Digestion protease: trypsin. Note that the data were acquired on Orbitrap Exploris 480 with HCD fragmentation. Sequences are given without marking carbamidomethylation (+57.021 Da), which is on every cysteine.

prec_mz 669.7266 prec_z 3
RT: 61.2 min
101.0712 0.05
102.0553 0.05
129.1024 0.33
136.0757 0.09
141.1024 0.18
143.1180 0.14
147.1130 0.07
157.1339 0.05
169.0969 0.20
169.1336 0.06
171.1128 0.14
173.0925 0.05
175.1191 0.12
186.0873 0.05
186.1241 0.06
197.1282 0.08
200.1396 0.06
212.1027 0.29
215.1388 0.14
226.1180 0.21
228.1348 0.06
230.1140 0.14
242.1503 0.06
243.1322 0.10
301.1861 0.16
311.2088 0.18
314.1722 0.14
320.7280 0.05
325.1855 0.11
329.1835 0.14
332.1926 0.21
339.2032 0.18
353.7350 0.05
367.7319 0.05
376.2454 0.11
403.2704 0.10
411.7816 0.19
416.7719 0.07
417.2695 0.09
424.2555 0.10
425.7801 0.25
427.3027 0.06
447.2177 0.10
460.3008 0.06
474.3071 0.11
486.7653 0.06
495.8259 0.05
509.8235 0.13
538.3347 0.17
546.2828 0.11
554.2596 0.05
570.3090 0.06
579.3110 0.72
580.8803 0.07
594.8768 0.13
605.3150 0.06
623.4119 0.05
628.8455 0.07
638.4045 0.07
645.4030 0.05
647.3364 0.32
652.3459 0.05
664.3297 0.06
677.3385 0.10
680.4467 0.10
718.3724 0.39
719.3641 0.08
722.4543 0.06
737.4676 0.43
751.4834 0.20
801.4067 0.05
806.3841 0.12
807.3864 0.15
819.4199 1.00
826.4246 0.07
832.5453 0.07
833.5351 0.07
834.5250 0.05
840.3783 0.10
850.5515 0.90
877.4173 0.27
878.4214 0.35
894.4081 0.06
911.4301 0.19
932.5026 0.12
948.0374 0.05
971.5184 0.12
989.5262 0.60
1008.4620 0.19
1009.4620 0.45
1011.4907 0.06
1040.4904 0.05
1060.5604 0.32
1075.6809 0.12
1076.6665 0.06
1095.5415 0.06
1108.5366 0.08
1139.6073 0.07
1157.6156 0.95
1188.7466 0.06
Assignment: IGKKPVQVPAGITATVDGQK - 99%
Error: +2.8 ppm; Bonds covered: 14 of 19; Order not shown by the fragments: I1-G2, P5-Q7, G18-Q19
Ion assignments: immonium Q 101.0712, y1-H2O 129.1024, b3-H2O++ 141.1024, a2 143.1180, y1 147.1130, int(PA) 169.0969, int(PV-CO) 169.1336, b2 171.1128, int(TA) 173.0925, int(GQ) 186.0873, int(GK) 186.1241, int(PV) 197.1282, int(VQ-CO) 200.1396, int(IT) 215.1388, int(PAG) 226.1180, int(VQ) 228.1348, int(AGI) 242.1503, int(PVQ) 325.1855, y3 332.1926, int(PAGI) 339.2032, b7-NH3++ 367.7319, b7++ 376.2454, b8-H2O++ 416.7719, b8-NH3++ 417.2695, int(PVQV) 424.2555, b8++ 425.7801, b4 427.3027, y4 447.2177, b9++ 474.3071, b10++ 509.8235, b11++ 538.3347, y5 546.2828, y12-H2O++ 570.3090, y12++ 579.3110, b12++ 594.8768, y13++ 628.8455, b13++ 645.4030, y6 647.3364, y7 718.3724, b7 751.4834, y8-H2O 801.4067, y8 819.4199, b8-H2O 832.5453, b8 850.5515, y9 932.5026, y10-H2O 971.5184, y10 989.5262, y11 1060.5604, y12-H2O 1139.6073, y12 1157.6156, b12 1188.7466
Probable co-eluting peptide: ASAVMAECSALAR, charge 2, m/z 668.82; its peaks: y1 175.1191, b3 230.1140, b4 329.1835, y6 677.3385, y7 806.3841, y8 877.4173, y9 1008.4620